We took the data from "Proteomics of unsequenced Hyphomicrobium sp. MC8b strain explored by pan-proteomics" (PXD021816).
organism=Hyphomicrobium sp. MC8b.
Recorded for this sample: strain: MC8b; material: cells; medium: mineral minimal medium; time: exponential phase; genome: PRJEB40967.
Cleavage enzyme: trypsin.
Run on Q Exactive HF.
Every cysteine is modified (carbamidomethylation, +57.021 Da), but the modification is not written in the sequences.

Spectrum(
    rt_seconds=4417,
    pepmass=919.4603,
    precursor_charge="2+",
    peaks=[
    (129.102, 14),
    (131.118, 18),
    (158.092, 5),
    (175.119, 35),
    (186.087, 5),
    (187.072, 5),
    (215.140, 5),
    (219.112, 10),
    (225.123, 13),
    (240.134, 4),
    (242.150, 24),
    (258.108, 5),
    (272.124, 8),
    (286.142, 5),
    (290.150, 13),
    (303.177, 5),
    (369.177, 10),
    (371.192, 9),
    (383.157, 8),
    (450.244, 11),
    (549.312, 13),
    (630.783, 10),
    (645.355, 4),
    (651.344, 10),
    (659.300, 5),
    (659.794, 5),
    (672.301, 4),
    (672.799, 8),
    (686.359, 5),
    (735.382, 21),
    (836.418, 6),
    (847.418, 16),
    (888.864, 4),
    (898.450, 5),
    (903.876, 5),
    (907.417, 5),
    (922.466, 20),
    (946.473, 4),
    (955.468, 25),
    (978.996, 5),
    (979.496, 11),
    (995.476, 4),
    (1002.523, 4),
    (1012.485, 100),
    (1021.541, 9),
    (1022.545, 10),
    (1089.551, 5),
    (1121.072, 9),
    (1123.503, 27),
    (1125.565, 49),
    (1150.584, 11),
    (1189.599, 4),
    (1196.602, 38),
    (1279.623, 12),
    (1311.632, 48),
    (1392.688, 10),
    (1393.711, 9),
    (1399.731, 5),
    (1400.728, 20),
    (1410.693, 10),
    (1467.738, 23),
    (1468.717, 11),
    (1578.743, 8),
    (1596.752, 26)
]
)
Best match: IQEGVDALGGYGEVFQR
P(correct): 0.99
Modified residues: none | Elemental formula: C81H124N22O27 | Calculated monoisotopic mass: 1836.9006 Da | Mass error: +2.9 ppm | Explained intensity: 61% | Backbone bonds with an ion: 14 of 16 | Neutral mass: 1836.906 Da | Residues whose order the peaks leave open: I1-Q2, G12-E13
Ions assigned: y9 1012.485 | y10 1125.565 | y12 1311.632 | y11 1196.602 | y1 175.119 | y15 1596.752 | y8 955.468 | b2 242.150 | y14 1467.738 | y6 735.382 | b10-H2O 922.466 | y4 549.312 | b2-NH3 225.123 | y3 450.244 | y13 1410.693 | y13-H2O 1392.688 | b3 371.192 | y15-H2O 1578.743 | int GVD 272.124 | int QE 258.108 | y7 898.450 | y1-NH3 158.092 | y2 303.177 | int EG 187.072 | int EGV 286.142 | y9-NH3 995.476